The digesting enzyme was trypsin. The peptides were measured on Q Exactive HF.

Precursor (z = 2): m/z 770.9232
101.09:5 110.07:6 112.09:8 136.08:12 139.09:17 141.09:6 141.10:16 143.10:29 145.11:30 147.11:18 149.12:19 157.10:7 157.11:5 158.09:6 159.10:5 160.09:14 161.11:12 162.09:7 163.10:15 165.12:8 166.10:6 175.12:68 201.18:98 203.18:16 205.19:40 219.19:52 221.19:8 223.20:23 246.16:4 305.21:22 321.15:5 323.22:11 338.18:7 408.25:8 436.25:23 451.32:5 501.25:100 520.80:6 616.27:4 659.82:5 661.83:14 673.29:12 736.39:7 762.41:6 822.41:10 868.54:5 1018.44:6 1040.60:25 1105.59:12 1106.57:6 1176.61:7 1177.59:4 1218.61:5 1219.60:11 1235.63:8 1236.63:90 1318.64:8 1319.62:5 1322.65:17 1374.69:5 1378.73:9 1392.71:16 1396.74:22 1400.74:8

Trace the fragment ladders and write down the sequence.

The precursor has m/z 770.9232 and charge 2+, which gives a neutral mass of 1539.832 Da.

The y-ion series, read from the C-terminus, with a start of 19.018 (water plus a proton):
y1 175.12: +156.10 = R
y2 338.18: +163.06 = Y
y3 501.25: +163.07 = Y
y4 616.27: +115.02 = D
y5 673.29: +57.02 = G
y6 1105.59: +432.30 = K(+304.21)
Gap between the last y ion and the whole peptide (MH+): 435.25 = M with the terminal +304.21

b ions: N-terminus first, starting mass one proton (1.007):
b1 436.25: +435.24 = M with the terminal +304.21
b2 868.54: +432.29 = K(+304.21)
b4 1040.60: +172.06 = maybe D + G; order not shown
MH+ less water exceeds the last b ion by 482.23, corresponding to a gap that this step does not resolve

For the matched peptide, [iTRAQ8plex]-MK[iTRAQ8plex]GDYYR, the calculated mass is 1539.833 Da.

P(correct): 0.99
Peak identities:
  112.09 imm(R-NH3)
  136.08 imm(Y)
  157.11 y(1)-H2O
  158.09 y(1)-NH3
  175.12 y(1)
  305.21 intact tag
  321.15 y(2)-NH3
  338.18 y(2)
  408.25 a(1)
  436.25 b(1)
  501.25 y(3)
  520.80 b(4)++
  616.27 y(4)
  673.29 y(5)
  762.41 precursor-NH3++
  868.54 b(2)
  1040.60 b(4)
  1105.59 y(6)